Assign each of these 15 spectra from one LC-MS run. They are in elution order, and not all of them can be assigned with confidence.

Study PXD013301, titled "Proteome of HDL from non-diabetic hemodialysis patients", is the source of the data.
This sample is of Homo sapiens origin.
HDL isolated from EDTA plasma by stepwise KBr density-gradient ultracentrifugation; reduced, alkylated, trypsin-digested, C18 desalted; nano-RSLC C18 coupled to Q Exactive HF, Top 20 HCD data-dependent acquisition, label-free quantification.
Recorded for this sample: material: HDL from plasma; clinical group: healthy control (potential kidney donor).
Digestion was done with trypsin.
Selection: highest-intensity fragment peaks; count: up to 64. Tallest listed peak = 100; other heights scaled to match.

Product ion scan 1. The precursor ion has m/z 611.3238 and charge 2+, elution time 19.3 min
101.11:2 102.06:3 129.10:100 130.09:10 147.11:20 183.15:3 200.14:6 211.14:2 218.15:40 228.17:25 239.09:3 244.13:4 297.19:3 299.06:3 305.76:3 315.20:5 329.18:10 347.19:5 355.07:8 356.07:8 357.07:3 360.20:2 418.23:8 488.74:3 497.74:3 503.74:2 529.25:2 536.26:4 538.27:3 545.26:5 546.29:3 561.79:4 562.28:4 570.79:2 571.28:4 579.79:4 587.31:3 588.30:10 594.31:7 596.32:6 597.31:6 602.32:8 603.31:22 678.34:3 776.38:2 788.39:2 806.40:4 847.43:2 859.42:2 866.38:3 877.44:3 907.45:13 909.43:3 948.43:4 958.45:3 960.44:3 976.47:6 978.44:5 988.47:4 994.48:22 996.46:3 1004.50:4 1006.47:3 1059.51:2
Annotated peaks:
y1-H2O: 129.10
y2: 218.15
b2: 228.17
y9: 994.48
y1: 147.11
y8: 907.45
y3-H2O: 329.18
y1-NH3: 130.09
y4: 418.23
p-H2O++: 602.32
y9-H2O: 976.47
y2-H2O: 200.14
b3: 315.20
y3: 347.19
b5-H2O: 545.26
b9: 1004.50
y10++: 561.79
b10++: 538.27
imm. E: 102.06
b3-H2O: 297.19
y9-H2O++: 488.74
y9++: 497.74
y5: 546.29
b2-NH3: 211.14
imm. K: 101.11
Leading candidate: VKSPELQAEAK with a sodium ion in place of a proton (+21.982 Da) (unlocalised)
Assignment confidence: 0.90

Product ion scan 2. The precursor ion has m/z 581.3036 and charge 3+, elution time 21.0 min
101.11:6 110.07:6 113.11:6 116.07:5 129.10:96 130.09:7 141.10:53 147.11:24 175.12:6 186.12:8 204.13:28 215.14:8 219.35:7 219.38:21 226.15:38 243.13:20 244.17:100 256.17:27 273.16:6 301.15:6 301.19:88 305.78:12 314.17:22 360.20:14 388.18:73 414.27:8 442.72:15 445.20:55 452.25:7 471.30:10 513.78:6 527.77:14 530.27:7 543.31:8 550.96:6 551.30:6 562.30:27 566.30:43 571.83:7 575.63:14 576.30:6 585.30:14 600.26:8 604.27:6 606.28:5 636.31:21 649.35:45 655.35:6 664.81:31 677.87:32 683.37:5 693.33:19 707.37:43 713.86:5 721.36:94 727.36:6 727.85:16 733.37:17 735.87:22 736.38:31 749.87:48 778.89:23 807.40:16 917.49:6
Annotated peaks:
y2: 244.17
y1-H2O: 129.10
b4: 388.18
b13++: 749.87
y2-H2O: 226.15
y11++: 677.87
b11++: 664.81
y1: 147.11
b12++: 693.33
p-NH3+++: 575.63
y4: 414.27
b6: 600.26
b9++: 530.27
y9++: 571.83
y1-NH3: 130.09
int(GKD): 301.15
imm. K: 101.11
b3: 273.16
y6: 683.37
Leading candidate: SGKDPDRFRPD[Carbamidomethyl]GLPK
Assignment confidence: 0.65

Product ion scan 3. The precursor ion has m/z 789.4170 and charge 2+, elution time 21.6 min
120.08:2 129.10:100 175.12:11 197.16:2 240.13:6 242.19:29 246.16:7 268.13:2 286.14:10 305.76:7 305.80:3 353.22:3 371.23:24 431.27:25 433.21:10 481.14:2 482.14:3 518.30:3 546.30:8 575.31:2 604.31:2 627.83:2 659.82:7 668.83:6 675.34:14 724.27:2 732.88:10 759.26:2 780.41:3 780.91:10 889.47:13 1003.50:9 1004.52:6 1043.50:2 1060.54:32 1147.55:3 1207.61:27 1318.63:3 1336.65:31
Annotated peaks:
y9: 1060.54
y11: 1336.65
b2: 242.19
y10: 1207.61
y3: 431.27
b3: 371.23
y5: 675.34
y7: 889.47
y1: 175.12
p-NH3++: 780.91
y12++: 732.88
y8: 1003.50
y4: 546.30
y11-H2O++: 659.82
y2: 246.16
y11++: 668.83
p-H2O++: 780.41
b10: 1147.55
y11-H2O: 1318.63
b3-H2O: 353.22
b4: 518.30
y10++: 604.31
y9-NH3: 1043.50
imm. F: 120.08
b5: 575.31
Leading candidate: LKEFGNTLEDK[Carbamidomethyl]AR
Assignment confidence: 0.90

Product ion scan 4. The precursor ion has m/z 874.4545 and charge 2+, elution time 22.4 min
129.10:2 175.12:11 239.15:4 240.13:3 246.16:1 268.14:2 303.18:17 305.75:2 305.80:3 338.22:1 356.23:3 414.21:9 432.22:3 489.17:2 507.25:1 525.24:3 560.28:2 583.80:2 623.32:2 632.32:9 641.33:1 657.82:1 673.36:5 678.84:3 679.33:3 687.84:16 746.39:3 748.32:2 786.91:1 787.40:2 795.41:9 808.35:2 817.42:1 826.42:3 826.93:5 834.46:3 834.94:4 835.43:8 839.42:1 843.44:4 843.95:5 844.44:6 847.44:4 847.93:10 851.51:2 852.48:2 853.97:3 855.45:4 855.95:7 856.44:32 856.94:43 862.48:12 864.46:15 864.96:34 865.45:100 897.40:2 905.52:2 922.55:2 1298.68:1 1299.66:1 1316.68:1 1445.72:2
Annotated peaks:
p-H2O++: 865.45
y3: 303.18
y12-H2O++: 687.84
y1: 175.12
y4-H2O: 414.21
y11++: 632.32
y6: 673.36
b2-H2O: 239.15
y13++: 746.39
y4: 432.22
b2-NH3: 240.13
b3: 356.23
y5: 560.28
y8: 897.40
b7: 851.51
b14++: 787.40
y11-H2O++: 623.32
y10++: 583.80
b8: 922.55
b12: 1445.72
y7-H2O: 808.35
b8-NH3: 905.52
b11: 1316.68
b11-NH3: 1299.66
y2: 246.16
b3-H2O: 338.22
b11-H2O: 1298.68
Leading candidate: QKVEPLRAELQEGAR + an aluminium ion in place of three protons (+23.958 Da) (site open)
Assignment confidence: 0.90

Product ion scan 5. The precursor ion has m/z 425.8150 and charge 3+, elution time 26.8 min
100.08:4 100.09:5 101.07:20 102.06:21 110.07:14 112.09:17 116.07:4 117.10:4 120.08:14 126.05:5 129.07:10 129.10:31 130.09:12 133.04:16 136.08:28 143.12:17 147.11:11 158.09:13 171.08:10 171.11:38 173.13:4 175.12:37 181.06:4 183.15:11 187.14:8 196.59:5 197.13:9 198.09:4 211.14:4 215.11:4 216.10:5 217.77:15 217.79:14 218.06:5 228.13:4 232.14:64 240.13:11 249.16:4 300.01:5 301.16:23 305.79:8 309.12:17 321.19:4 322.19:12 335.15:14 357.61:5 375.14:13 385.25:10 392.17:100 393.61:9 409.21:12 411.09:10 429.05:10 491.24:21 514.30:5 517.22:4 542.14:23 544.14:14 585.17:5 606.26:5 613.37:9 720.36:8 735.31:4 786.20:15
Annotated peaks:
y3: 392.17
y2: 232.14
b2: 171.11
y1: 175.12
imm. E: 102.06
y4: 491.24
a2: 143.12
imm. R-NH3: 112.09
imm. C(cam): 133.04
y3-NH3: 375.14
y1-NH3: 158.09
y3++: 196.59
y2-NH3: 215.11
y6: 735.31
Leading candidate: LGADMEDVC[Carbamidomethyl]GR and an iron(III) ion in place of three protons (+52.911 Da), position not fixed by the fragments
Assignment confidence: 0.90

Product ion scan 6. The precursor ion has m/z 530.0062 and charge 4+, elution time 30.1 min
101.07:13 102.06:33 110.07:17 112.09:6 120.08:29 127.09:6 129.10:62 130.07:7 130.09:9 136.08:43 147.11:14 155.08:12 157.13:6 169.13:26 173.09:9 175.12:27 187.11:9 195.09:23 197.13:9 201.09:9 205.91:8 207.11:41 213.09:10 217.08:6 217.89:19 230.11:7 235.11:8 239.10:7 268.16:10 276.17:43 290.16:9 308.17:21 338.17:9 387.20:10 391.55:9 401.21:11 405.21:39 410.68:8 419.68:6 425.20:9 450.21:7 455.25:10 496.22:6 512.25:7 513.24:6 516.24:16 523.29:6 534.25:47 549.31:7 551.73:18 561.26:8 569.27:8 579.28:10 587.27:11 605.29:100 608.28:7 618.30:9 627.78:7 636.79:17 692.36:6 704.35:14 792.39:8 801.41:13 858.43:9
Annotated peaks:
y5: 605.29
y4: 534.25
y2: 276.17
imm. Y: 136.08
a2: 207.11
y3: 405.21
imm. E: 102.06
y1: 175.12
int(PV-CO): 169.13
b9++: 551.73
y4-H2O: 516.24
y6: 704.35
imm. Q: 101.07
y7: 801.41
y7++: 401.21
int(PVA): 268.16
b5: 579.28
y3-H2O: 387.20
int(AE-CO): 173.09
int(PV): 197.13
int(AE): 201.09
b6-NH3++: 338.17
b2: 235.11
b5-H2O: 561.26
b10++: 608.28
b6: 692.36
int(SE): 217.08
imm. R-NH3: 112.09
Leading candidate: AYKSELEEQLTPVAEETR and an aluminium ion in place of three protons (+23.958 Da), position not fixed by the fragments
Assignment confidence: 0.90

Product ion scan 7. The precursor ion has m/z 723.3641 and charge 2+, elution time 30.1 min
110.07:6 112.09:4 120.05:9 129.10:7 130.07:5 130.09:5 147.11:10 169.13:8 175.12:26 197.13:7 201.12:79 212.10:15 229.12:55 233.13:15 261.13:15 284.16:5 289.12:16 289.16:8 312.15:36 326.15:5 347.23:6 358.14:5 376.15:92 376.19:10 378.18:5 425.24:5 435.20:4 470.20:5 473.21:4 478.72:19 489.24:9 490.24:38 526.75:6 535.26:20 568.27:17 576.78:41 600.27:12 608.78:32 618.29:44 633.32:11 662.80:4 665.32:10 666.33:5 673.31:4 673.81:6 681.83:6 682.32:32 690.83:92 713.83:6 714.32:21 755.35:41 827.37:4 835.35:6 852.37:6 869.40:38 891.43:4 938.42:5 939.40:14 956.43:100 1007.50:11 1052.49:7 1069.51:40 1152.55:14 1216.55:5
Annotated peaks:
b2: 212.10
y9: 1007.50
y1: 147.11
y1-H2O: 129.10
y3: 347.23
b3: 326.15
y1-NH3: 130.09
Leading candidate: NPNLPPETVDSLK, carrying a sodium ion in place of a proton (+21.982 Da) at an undetermined site
Assignment confidence: 0.40

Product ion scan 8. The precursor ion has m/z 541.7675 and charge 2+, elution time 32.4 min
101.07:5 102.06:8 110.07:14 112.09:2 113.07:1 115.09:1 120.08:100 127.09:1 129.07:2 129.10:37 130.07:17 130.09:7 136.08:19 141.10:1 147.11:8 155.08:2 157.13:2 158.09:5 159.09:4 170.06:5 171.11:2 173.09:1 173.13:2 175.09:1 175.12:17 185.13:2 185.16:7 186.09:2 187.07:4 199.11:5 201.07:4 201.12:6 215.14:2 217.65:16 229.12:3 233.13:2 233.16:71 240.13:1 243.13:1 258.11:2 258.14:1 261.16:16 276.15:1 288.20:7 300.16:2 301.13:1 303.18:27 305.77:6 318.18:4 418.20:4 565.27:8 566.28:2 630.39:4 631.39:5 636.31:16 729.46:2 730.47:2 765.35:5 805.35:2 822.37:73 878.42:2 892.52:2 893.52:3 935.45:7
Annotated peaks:
imm. F: 120.08
y8: 822.37
a2: 233.16
y3: 303.18
y1: 175.12
y6: 636.31
b2: 261.16
imm. E: 102.06
y5: 565.27
y9: 935.45
y7: 765.35
y1-NH3: 158.09
int(GA-CO): 101.07
y4: 418.20
b3: 318.18
int(GE): 187.07
int(GEA): 258.11
int(LGE): 300.16
y8-NH3: 805.35
int(GA): 129.07
int(LG): 171.11
imm. R-NH3: 112.09
Leading candidate: FLGEAFDGAR
Assignment confidence: 0.99

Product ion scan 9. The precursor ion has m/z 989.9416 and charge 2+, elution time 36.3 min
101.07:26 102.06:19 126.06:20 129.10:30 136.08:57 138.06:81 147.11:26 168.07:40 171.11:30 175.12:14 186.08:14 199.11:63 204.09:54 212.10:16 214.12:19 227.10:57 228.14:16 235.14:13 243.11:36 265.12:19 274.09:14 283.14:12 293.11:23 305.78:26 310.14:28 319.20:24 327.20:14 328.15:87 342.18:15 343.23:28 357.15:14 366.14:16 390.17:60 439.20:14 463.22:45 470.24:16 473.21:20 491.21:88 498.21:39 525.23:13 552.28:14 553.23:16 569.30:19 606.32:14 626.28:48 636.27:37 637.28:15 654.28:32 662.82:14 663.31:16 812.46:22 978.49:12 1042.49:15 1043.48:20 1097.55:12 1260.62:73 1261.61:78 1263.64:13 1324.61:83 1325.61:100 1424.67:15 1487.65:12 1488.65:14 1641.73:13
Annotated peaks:
y11: 1325.61
b4: 491.21
b3: 328.15
b2: 199.11
int(PEY): 390.17
imm. Y: 136.08
a5: 626.28
a4: 463.22
y3: 498.21
b5-H2O: 636.27
int(NAG): 243.11
b5: 654.28
a2: 171.11
b3-H2O: 310.14
b4-H2O: 473.21
y8: 1043.48
imm. E: 102.06
y11++: 663.31
int(PEYY): 553.23
y12-CH4SO: 1424.67
y1: 175.12
y12: 1488.65
int(PNA): 283.14
Leading candidate: TPEYYPNAGLIM[Oxidation]N[Deamidated]YC[Carbamidomethyl]R
Assignment confidence: 0.35
Could also be: TPEYYPN[Deamidated]AGLIM[Oxidation]NYC[Carbamidomethyl]R (confidence 0.25); TPEYYPNAGLIM[Oxidation]NYC[Carbamidomethyl]R via the M+1 peak (confidence 0.10)

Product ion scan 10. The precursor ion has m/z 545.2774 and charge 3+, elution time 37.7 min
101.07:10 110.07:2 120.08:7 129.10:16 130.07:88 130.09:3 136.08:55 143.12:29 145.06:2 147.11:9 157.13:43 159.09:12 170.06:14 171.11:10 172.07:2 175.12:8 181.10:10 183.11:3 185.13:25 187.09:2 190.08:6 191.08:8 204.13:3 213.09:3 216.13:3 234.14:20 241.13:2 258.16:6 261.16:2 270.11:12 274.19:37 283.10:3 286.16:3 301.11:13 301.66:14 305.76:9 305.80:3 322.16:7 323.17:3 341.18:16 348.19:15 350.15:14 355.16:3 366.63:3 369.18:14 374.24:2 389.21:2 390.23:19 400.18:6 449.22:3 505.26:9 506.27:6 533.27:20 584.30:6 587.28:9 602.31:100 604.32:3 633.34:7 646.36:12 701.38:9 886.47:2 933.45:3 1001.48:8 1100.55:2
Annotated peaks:
y6: 602.31
imm. Y: 136.08
a2: 157.13
b2: 185.13
y2: 234.14
y4: 390.23
y1-H2O: 129.10
b3: 348.19
int(YW): 350.15
y6++: 301.66
int(VPDG): 369.18
int(N[Deamidated]GQ): 301.11
imm. W: 159.09
int(PDG): 270.11
imm. Q: 101.07
y7: 701.38
y5: 505.26
y1: 147.11
y10: 1001.48
int(YW-CO): 322.16
b5: 633.34
int(WV-CO): 258.16
y6-H2O: 584.30
int(VN[Deamidated]GQ): 400.18
int(PD): 213.09
y2-H2O: 216.13
b8: 933.45
int(WV): 286.16
y1-NH3: 130.09
int(YWV): 449.22
y9: 886.47
y11: 1100.55
Leading candidate: ALYWVN[Deamidated]GQVPDGVSK
Assignment confidence: 0.98

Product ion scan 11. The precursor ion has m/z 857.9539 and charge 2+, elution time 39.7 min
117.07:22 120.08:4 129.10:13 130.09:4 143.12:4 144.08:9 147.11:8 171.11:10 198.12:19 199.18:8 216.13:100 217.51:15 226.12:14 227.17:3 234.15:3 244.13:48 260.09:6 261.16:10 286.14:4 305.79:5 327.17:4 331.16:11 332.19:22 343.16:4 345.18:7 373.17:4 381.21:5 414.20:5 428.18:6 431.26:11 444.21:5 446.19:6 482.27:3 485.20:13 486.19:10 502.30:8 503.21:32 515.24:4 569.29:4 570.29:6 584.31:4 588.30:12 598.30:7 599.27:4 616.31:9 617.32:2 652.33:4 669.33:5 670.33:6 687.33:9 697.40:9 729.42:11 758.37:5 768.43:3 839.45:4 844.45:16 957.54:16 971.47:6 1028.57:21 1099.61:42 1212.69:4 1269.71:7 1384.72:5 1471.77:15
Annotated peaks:
a2: 216.13
b2: 244.13
y11: 1099.61
b5: 503.21
a1: 117.07
y3: 332.19
y10: 1028.57
y8: 844.45
y9: 957.54
y15: 1471.77
b2-H2O: 226.12
y1-H2O: 129.10
b5-H2O: 485.20
y4: 431.26
y7: 729.42
b3: 331.16
int(GI): 171.11
y2: 261.16
b7: 687.33
y1: 147.11
y5: 502.30
y13: 1269.71
b4: 446.19
int(SDG): 260.09
b4-H2O: 428.18
int(DLNA): 414.20
b8: 758.37
int(SDGI): 373.17
int(GI-CO): 143.12
y12: 1212.69
y1-NH3: 130.09
int(DLN): 343.16
int(DGI): 286.14
Leading candidate: [Carbamidomethyl]-SVSDGIAALDLNAVANK
Assignment confidence: 0.55

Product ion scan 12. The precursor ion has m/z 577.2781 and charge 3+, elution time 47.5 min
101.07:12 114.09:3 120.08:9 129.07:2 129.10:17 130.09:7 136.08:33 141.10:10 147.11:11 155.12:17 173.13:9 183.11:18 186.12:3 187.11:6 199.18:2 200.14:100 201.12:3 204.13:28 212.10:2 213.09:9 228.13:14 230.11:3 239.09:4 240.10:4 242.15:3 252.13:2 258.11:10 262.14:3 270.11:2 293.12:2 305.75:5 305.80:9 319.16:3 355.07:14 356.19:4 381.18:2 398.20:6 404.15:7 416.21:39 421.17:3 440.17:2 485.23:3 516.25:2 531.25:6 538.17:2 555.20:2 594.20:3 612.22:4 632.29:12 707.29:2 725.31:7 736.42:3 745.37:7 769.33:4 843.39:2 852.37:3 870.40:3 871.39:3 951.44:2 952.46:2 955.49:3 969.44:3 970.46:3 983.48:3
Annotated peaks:
a2: 200.14
y4: 416.21
imm. Y: 136.08
y2: 204.13
int(LS-H2O): 183.11
y1-H2O: 129.10
b2: 228.13
imm. Q: 101.07
y1: 147.11
int(QE): 258.11
int(PD): 213.09
int(LS-CO): 173.13
y1-NH3: 130.09
y2-NH3: 187.11
y4-H2O: 398.20
int(QE-H2O): 240.10
y7: 769.33
b3: 356.19
int(QEY): 421.17
int(QE-CO): 230.11
int(LS): 201.12
b4: 485.23
y3: 319.16
int(IQ): 242.15
y9: 969.44
y2-H2O: 186.12
y5-NH3: 538.17
y5: 555.20
int(EY): 293.12
int(PDG): 270.11
y9-H2O: 951.44
Leading candidate: NIQEYLSILTDPDGK plus an aluminium ion in place of three protons (+23.958 Da), site not determined
Assignment confidence: 0.90

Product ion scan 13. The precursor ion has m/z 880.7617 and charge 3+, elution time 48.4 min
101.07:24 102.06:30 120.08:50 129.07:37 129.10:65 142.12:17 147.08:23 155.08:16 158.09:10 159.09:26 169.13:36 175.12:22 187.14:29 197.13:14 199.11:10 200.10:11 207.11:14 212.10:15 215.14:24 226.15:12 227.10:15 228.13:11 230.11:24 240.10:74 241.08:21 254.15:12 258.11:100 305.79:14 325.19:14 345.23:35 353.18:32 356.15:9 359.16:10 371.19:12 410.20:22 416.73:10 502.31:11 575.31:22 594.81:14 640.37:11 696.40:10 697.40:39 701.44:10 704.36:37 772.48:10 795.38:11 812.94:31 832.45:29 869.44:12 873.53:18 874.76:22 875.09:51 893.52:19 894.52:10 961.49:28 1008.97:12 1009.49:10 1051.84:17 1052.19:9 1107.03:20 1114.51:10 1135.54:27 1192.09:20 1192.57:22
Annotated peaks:
b2: 258.11
b2-H2O: 240.10
p-NH3+++: 875.09
imm. F: 120.08
y6: 704.36
int(PV-CO): 169.13
y3: 345.23
b3-H2O: 353.18
a1: 102.06
y7: 832.45
y8: 961.49
y19++: 1135.54
imm. W: 159.09
a2: 230.11
imm. Q: 101.07
y1: 175.12
p-H2O+++: 874.76
y5: 575.31
b4-H2O: 410.20
b2-NH3: 241.08
y20++: 1192.09
y18++: 1107.03
int(GP): 155.08
y10++: 594.81
int(PV): 197.13
int(GPV): 254.15
b3: 371.19
y16++: 1008.97
int(NL): 228.13
y7++: 416.73
y1-NH3: 158.09
Leading candidate: EQLGPVTQEFWDNLEKETEGLR, carrying a sodium ion in place of a proton (+21.982 Da) at an undetermined site
Assignment confidence: 0.90

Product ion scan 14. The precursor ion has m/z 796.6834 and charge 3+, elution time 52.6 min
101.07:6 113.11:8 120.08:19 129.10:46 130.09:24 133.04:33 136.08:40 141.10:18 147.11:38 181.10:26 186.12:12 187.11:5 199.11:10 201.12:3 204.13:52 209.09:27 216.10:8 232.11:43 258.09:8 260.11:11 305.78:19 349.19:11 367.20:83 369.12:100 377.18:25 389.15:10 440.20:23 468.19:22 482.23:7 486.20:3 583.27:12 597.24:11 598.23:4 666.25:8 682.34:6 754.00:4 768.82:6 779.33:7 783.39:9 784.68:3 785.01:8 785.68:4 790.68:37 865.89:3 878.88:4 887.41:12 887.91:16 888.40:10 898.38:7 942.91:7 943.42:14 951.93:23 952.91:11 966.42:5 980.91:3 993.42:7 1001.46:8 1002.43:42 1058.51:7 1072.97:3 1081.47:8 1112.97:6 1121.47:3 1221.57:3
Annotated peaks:
b3-H2O: 369.12
y3: 367.20
y2: 204.13
y1-H2O: 129.10
int(C[Carbamidomethyl]V-CO): 232.11
imm. Y: 136.08
y1: 147.11
p-H2O+++: 790.68
imm. C(cam): 133.04
b2-H2O: 209.09
int(FQT): 377.18
y1-NH3: 130.09
y16++: 951.93
b4-H2O: 468.19
imm. F: 120.08
y16-NH3++: 943.42
y2-H2O: 186.12
y5: 583.27
int(C[Carbamidomethyl]V): 260.11
y3-H2O: 349.19
a2: 199.11
y7: 783.39
y17++: 1001.46
int(SQ): 216.10
y18++: 1081.47
int(PC[Carbamidomethyl]): 258.09
y16-H2O++: 942.91
y4: 482.23
y9: 1058.51
y6: 682.34
imm. Q: 101.07
y2-NH3: 187.11
b4: 486.20
y18-NH3++: 1072.97
int(SL): 201.12
y10: 1221.57
Leading candidate: EPC[Carbamidomethyl]VESLVSQYFQTVTDYGK with a calcium ion in place of two protons (+37.947 Da); the site is not settled
Assignment confidence: 0.90

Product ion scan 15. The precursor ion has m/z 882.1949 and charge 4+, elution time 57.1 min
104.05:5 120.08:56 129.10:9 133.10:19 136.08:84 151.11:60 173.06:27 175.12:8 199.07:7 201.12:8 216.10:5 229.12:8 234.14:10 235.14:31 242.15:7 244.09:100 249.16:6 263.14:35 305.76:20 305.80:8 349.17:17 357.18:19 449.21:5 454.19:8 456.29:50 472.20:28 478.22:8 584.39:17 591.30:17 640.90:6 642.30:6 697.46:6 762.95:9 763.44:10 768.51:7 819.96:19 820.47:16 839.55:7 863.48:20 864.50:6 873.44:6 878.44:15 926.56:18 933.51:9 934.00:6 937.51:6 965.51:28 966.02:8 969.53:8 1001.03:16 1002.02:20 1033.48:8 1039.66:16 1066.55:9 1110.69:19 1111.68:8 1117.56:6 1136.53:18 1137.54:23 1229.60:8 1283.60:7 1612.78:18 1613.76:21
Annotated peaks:
b3: 244.09
imm. Y: 136.08
y4: 456.29
b5: 472.20
y20++: 965.51
b2: 173.06
b4: 357.18
y11: 1110.69
y9: 926.56
y5: 584.39
y10: 1039.66
y21++: 1001.03
y22++: 1066.55
b5-H2O: 454.19
int(ID): 229.12
y1: 175.12
b10: 1033.48
int(IS): 201.12
b12-CH4SO: 1229.60
y7: 768.51
y8: 839.55
int(GAI): 242.15
y6: 697.46
y13++: 640.90
b7: 642.30
imm. M: 104.05
a3: 216.10
int(DLGY): 449.21
Leading candidate: DGAIDLGYDLLM[Oxidation]TMAGM[Dioxidation]SGGPMGLAISAALKPALR
Assignment confidence: 0.35
Could also be: DGAIDLGYDLLM[Oxidation]TMAGMSGGPM[Dioxidation]GLAISAALKPALR (confidence 0.35); DGAIDLGYDLLMTMAGM[Dioxidation]SGGPM[Oxidation]GLAISAALKPALR (confidence 0.10)
Localization is not certain.